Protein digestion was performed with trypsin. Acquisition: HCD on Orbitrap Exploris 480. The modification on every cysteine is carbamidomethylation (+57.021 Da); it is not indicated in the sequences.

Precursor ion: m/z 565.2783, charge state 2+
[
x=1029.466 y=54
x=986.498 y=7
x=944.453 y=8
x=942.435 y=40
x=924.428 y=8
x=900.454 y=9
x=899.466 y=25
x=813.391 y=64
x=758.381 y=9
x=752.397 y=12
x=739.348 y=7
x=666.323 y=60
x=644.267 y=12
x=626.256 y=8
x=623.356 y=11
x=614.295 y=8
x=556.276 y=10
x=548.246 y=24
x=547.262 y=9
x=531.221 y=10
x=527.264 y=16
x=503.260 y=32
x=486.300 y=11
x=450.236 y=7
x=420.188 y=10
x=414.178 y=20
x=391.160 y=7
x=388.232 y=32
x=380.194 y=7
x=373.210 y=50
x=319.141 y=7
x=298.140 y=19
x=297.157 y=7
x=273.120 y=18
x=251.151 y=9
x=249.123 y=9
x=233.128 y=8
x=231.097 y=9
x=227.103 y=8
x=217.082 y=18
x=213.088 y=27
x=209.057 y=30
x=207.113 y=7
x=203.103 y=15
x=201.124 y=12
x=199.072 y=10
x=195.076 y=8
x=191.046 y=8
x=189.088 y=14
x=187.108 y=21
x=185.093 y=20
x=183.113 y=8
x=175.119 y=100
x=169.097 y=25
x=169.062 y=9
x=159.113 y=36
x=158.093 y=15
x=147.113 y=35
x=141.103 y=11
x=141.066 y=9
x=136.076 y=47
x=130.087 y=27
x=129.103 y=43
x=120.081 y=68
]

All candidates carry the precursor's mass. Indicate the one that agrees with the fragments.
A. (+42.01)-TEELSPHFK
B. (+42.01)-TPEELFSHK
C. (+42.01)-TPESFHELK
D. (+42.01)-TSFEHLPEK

(D)

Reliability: 0.85
Marked peaks: immonium F at 120.081 | y1-H2O at 129.103 | y1-NH3 at 130.087 | y1 at 147.113 | a2 at 203.103 | b2-H2O at 213.088 | b2 at 231.097 | y3 at 373.210 | internal EHL at 380.194 | internal FEH at 414.178 | y7^2 at 450.236 | internal FEHL at 527.264 | parent-H2O^2 at 556.276 | y5 at 623.356 | b5-H2O at 626.256 | b5 at 644.267 | b6-H2O at 739.348 | y6 at 752.397 | y7 at 899.466 | y8 at 986.498